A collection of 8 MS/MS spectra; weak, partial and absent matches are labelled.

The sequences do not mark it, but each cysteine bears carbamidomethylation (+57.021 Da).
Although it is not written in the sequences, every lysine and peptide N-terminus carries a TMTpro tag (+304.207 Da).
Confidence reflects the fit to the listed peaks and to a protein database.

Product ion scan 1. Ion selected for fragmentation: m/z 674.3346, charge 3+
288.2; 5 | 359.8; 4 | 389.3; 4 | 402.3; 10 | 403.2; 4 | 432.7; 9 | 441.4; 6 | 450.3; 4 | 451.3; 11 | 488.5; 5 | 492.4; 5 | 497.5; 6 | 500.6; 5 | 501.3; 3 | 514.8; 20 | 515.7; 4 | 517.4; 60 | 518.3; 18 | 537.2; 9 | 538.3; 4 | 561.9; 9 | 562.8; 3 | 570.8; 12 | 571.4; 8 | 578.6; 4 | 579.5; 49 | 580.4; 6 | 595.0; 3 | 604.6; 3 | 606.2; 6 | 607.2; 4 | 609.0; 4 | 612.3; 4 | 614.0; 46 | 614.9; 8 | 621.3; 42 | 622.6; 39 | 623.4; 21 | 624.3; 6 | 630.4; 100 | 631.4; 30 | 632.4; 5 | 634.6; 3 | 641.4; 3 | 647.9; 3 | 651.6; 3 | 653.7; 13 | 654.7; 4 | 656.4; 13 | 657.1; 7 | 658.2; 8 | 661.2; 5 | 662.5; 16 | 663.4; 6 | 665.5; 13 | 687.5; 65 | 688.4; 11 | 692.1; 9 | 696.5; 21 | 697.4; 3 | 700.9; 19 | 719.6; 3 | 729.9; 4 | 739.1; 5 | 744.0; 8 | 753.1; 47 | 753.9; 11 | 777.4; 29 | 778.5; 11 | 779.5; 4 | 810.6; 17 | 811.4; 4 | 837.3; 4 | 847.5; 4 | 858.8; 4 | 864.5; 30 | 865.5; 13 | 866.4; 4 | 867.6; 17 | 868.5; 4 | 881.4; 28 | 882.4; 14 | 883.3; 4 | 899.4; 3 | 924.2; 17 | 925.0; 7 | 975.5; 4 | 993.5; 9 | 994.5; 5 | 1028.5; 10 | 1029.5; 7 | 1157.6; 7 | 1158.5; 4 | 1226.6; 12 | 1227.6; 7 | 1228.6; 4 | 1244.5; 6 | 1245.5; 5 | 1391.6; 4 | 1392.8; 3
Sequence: unassigned

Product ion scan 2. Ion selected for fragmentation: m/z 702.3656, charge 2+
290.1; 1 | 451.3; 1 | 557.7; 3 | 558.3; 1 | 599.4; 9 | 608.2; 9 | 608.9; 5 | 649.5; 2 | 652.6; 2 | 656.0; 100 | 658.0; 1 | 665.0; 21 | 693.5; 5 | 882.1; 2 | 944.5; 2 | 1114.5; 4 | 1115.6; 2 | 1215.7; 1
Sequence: FQCGFGLTIG
Confidence: 90%
Mods: only the fixed ones
Precursor mass error: -5.2 ppm
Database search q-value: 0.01
Ions assigned:
m/z 290.1: y3
m/z 693.5: parent-18^2+
m/z 944.5: b5
m/z 1114.5: b7
m/z 1115.6: b7 13C
m/z 1215.7: b8

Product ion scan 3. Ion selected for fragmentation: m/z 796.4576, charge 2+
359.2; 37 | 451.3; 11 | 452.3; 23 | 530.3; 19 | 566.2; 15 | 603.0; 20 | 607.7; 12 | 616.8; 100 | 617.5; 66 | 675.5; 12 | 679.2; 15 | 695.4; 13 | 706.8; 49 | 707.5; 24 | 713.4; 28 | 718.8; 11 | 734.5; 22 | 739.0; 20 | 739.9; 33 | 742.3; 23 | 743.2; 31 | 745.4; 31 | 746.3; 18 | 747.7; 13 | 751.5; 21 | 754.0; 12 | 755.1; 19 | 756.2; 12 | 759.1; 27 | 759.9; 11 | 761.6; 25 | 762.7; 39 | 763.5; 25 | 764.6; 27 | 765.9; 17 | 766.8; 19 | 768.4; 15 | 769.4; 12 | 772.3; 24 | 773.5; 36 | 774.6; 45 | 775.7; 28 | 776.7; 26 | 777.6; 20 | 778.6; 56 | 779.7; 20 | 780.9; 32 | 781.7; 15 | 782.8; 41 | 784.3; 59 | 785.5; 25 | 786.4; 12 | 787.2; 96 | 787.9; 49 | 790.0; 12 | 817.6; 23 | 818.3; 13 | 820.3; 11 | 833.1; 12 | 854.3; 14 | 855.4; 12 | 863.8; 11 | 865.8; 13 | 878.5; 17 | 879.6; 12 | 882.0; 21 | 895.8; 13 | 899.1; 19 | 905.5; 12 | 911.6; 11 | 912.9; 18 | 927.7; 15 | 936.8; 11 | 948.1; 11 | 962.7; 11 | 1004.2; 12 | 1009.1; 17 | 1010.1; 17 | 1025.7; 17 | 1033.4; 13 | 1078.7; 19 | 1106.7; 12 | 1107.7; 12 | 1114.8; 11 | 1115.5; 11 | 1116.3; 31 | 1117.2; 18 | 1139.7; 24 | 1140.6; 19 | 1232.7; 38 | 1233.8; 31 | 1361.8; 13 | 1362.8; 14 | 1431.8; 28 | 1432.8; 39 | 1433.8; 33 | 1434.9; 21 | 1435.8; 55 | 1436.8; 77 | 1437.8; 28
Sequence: unknown

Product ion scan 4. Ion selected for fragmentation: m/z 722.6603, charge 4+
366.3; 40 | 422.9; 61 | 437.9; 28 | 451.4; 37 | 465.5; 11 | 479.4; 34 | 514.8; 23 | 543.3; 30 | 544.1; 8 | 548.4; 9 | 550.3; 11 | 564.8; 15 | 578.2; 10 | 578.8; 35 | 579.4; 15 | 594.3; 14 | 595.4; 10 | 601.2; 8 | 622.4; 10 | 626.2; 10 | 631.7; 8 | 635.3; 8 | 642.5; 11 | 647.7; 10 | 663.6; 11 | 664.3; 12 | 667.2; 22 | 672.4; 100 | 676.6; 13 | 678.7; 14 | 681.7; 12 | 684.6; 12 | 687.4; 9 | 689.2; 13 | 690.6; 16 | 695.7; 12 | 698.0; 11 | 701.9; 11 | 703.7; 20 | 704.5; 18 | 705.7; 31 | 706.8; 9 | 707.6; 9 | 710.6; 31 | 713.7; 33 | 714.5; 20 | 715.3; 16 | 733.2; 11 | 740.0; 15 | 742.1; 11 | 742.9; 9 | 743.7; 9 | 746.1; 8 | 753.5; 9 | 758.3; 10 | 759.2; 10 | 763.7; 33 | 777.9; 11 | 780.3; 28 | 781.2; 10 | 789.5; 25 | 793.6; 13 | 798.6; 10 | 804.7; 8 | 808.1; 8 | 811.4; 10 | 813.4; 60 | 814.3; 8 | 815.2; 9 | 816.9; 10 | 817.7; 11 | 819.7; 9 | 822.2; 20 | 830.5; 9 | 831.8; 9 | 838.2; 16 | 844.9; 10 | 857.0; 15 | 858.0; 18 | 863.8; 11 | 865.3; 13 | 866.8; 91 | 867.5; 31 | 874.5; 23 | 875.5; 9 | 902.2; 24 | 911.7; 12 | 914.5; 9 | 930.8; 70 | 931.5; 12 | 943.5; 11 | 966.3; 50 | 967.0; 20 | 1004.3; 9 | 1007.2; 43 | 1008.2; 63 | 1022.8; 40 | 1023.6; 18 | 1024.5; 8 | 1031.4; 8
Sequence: FAAHLIAGAPSEGSGALKPELSR
Confidence: 75%
Alternatives: another sequence or form, 25%
Ions assigned:
m/z 366.3: b4^2+
m/z 422.9: b5^2+
m/z 479.4: b6^2+
m/z 543.3: b8^2+
m/z 594.3: b3
m/z 601.2: y5
m/z 866.8: y14^2+
m/z 902.2: y15^2+
m/z 930.8: y16^2+
m/z 966.3: y17^2+
m/z 1022.8: y18^2+

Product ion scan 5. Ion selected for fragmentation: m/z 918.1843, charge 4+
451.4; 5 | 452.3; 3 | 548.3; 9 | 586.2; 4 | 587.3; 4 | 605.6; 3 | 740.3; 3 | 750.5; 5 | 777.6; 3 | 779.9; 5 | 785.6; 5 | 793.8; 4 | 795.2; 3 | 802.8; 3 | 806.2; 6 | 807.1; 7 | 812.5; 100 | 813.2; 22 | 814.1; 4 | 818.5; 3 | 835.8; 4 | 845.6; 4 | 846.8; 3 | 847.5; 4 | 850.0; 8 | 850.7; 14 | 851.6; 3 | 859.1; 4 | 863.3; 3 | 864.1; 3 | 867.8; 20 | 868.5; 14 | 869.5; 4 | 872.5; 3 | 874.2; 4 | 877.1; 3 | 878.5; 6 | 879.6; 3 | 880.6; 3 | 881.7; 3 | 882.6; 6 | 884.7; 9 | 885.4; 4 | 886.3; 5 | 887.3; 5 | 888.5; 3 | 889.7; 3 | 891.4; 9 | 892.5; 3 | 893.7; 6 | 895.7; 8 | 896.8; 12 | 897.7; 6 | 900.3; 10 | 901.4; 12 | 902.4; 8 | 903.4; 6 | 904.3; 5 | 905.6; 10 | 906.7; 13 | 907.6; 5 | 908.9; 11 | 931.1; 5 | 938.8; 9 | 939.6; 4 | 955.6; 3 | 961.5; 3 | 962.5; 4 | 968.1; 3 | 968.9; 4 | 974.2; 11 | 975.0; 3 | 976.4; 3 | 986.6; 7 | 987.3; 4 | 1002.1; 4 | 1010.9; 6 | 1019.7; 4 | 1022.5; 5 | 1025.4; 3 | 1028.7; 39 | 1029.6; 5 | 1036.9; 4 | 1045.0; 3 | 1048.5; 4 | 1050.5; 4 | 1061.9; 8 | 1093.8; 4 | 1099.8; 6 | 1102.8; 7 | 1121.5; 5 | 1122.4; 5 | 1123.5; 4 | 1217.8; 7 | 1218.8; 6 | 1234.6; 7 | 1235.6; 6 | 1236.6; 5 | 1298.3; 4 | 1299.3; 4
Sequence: no peptide assigned

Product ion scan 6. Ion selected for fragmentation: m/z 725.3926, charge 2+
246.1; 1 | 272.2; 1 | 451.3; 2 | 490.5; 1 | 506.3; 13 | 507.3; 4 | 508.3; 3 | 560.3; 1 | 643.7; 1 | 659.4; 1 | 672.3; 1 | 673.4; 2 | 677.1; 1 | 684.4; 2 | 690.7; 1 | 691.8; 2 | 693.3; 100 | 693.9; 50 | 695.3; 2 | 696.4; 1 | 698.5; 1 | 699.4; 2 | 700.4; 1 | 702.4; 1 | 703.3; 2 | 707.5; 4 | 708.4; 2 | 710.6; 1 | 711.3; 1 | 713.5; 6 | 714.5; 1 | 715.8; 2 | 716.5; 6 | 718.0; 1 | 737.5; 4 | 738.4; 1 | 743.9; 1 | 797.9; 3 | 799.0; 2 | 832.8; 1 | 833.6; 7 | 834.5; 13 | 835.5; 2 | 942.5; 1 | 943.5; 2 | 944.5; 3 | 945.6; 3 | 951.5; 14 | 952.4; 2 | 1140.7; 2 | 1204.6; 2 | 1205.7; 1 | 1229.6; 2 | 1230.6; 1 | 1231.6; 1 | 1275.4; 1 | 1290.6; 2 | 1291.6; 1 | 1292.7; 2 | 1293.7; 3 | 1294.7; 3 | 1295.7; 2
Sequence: unidentified

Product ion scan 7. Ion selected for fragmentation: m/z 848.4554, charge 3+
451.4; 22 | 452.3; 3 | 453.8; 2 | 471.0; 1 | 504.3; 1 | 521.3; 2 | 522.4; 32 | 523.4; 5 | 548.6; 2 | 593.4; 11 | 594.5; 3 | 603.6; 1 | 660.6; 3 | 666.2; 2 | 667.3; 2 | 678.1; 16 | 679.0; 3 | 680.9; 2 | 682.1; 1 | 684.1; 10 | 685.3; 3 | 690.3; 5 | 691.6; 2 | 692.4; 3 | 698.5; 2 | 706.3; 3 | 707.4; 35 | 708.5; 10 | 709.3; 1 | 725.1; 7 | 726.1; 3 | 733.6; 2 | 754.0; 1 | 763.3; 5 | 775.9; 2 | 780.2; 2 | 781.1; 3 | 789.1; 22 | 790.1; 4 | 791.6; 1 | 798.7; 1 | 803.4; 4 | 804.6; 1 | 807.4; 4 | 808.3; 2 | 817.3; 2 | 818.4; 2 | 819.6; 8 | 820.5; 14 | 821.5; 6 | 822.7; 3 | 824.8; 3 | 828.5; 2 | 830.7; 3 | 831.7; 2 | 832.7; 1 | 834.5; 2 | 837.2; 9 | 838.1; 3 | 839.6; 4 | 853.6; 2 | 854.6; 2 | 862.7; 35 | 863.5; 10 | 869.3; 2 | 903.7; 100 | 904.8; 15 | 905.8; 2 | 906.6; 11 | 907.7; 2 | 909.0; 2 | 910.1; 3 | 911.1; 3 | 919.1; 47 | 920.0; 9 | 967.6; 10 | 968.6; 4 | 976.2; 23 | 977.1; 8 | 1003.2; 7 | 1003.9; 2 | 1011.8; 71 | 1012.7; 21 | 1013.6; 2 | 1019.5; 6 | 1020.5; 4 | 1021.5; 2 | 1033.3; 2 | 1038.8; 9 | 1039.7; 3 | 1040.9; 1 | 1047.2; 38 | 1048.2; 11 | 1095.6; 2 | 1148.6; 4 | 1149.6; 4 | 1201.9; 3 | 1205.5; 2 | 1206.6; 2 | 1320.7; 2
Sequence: none found

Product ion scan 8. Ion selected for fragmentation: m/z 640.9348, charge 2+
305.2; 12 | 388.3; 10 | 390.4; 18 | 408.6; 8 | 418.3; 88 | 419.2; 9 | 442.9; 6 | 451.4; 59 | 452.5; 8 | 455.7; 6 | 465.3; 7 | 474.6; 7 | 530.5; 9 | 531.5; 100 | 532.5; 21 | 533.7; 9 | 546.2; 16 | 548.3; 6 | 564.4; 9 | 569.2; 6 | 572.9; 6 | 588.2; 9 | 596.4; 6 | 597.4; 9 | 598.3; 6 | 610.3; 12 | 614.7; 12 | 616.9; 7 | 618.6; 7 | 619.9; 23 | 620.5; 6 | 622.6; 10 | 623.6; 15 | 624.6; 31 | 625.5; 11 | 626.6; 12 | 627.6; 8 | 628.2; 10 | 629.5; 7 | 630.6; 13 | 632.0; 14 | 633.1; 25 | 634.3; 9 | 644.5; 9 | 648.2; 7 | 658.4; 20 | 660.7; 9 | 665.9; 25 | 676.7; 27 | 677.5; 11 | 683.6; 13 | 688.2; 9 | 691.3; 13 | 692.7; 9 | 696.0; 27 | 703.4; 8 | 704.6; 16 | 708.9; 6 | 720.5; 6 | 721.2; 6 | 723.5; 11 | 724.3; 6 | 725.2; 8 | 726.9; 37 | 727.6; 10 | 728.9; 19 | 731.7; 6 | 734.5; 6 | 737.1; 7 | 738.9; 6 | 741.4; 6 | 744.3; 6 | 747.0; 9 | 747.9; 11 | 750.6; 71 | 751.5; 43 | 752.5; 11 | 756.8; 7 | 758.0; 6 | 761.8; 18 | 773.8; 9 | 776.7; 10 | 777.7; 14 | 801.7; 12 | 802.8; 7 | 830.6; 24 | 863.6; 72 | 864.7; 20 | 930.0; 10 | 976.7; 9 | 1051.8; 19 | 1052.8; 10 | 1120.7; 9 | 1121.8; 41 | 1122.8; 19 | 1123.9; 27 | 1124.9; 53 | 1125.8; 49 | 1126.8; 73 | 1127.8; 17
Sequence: no peptide assigned

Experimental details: Organism(s): Homo sapiens. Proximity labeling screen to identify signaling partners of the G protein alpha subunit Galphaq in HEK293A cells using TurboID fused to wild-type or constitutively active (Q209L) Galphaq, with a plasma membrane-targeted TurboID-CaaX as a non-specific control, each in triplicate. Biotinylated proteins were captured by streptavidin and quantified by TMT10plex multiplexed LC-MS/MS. Recorded for this sample: strain: HEK293A; material: cells; extract: streptavidin pulldown of biotinylated proteins; multiplexed conditions: Galphaq(Q209L)-TurboID, Galphaq(wild type)-TurboID, TurboID-CaaX control. The protease here was trypsin. Tandem mass spectra were obtained on Orbitrap Fusion by means of CID fragmentation. The fragment scans are low resolution (about ±0.5 m/z).